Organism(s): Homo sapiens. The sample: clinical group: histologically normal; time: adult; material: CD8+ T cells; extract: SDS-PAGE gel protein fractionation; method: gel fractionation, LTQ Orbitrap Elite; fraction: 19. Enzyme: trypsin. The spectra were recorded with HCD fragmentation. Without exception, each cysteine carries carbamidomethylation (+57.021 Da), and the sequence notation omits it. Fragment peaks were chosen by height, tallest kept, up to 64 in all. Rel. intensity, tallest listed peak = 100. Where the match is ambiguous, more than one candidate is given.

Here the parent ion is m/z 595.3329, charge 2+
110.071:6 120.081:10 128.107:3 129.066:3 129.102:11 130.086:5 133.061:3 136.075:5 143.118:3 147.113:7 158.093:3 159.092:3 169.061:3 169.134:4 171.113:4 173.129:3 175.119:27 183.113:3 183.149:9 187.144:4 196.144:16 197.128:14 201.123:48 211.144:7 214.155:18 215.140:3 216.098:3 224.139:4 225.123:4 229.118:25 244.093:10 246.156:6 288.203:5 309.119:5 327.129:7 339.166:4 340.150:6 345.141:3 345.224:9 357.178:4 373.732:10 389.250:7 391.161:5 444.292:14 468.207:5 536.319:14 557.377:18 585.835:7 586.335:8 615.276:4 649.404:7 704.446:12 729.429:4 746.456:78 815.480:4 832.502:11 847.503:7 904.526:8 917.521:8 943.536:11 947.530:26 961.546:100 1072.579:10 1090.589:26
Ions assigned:
120.08: Imm-F
158.09: y1-NH3
175.12: y1
214.16: a2
224.14: b2-H2O
225.12: b2-NH3
246.16: y2
339.17: b3-H2O
340.15: b3-NH3
345.22: y3
357.18: b3
391.16: internal DQF
444.29: y4
468.21: b4-NH3
557.38: y5
585.84: precursor-H2O^2+
586.34: precursor-H2O^2+ isotope
615.28: b5-NH3
704.45: y6
815.48: y7-NH3
832.50: y7
947.53: y8
Peptide call: QIDQFLVVAR picked at isotope +1, probability 45%; Q[+0.9840]IDQFLVVAR, probability 45%
Further peaks fit a co-eluting peptide: VEGGTPLFTLR [z=2] - b2 229.12, y2 288.20, y3 389.25, y4 536.32, y5 649.40, y6 746.46, y7 847.50, y8 904.53, y9 961.55, y10 1090.59